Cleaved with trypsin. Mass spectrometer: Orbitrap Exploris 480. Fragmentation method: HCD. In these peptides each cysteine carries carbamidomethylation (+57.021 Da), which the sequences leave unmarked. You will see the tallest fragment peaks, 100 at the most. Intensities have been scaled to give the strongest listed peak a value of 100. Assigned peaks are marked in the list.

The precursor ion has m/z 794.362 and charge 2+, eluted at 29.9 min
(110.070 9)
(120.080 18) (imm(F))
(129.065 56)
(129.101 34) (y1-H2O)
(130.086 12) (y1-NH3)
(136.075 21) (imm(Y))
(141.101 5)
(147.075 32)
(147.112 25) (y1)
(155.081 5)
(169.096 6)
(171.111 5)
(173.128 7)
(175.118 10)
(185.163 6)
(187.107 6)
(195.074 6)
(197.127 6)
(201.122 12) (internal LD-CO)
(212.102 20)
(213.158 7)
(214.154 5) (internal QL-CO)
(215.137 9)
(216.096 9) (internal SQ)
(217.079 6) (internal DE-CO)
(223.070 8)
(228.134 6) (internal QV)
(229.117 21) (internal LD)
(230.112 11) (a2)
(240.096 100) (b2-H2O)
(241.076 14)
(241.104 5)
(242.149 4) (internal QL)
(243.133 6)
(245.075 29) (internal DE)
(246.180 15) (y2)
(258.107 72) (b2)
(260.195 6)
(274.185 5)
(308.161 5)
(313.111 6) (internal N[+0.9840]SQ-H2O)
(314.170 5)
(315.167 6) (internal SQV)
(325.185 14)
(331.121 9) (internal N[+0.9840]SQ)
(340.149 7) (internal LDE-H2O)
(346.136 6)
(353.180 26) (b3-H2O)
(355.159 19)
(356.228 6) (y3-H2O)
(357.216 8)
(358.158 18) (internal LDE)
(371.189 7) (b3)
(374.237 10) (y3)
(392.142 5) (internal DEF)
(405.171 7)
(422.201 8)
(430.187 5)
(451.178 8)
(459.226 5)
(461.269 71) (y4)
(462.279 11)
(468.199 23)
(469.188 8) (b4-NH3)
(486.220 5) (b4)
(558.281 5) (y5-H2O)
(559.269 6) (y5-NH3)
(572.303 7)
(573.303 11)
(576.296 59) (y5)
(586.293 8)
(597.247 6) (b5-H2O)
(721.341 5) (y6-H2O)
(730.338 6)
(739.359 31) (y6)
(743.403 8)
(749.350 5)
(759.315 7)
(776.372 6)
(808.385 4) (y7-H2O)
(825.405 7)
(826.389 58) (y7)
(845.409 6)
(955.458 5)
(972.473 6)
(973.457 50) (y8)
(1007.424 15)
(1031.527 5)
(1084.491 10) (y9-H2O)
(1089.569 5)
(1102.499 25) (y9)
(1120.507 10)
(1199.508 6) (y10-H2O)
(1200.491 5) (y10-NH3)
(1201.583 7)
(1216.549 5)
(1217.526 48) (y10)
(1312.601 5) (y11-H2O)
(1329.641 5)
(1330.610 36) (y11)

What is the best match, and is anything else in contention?
- EQLDEFSYN[+0.9840]SQVK (0.99)

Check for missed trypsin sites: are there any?
The peptide contains none.

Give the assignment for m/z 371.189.
The ion observed at m/z 371.189 is b3. It represents the first 3 residues (EQL), charge 1+.

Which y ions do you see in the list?
y1, y2, y3, y4, y5, y6, y7, y8, y9, y10 and y11.